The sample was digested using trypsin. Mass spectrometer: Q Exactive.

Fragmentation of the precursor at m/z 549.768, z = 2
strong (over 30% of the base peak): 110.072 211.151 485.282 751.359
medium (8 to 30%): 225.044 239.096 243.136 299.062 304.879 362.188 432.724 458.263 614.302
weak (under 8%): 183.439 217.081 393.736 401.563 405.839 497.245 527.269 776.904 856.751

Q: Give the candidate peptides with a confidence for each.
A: {"RQNQSHIES": "99%"}

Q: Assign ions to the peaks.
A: [(110.072, "H immonium"), (217.081, "y2-H2O"), (432.724, "b7++"), (497.245, "b8++"), (527.269, "b4"), (614.302, "b5"), (751.359, "b6")]

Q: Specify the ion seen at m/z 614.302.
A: Identity of m/z 614.302: b5 - the first 5 residues (RQNQS), charge 1+.

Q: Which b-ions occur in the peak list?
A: b4, b5, b6, b7 and b8.

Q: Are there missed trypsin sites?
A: 1, located after R1.